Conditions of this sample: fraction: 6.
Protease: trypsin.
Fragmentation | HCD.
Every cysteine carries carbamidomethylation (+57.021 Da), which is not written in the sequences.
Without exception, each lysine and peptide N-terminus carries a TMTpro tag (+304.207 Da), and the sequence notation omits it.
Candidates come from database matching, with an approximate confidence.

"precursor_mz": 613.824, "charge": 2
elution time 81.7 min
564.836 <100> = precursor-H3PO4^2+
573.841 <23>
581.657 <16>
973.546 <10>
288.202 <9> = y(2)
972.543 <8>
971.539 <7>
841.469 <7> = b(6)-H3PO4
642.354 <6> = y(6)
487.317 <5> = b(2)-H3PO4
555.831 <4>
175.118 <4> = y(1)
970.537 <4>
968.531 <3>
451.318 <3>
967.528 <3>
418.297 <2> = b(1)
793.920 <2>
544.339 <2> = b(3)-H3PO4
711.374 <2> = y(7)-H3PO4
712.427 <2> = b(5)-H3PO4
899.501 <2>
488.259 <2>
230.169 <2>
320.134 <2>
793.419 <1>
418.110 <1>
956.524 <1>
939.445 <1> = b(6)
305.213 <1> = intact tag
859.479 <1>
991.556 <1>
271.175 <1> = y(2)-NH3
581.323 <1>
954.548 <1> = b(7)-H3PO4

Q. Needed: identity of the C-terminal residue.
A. It is arginine (R).

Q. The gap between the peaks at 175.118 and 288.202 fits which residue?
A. A residue mass of 113.084, that of leucine or isoleucine (L/I), matches the observed gap of 113.084.

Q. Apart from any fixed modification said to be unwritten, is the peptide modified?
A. Yes. Mods: phosphorylation on S2.

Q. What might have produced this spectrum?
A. LS[Phospho]GPAELR
Chance of being right: 0.99
Other candidates: none found

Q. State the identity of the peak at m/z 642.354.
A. The peak at m/z 642.354 belongs to y(6), i.e. the last 6 residues (GPAELR), charge 1+.

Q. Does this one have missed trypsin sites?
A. Missed sites: 0.

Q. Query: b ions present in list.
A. b1 and b6.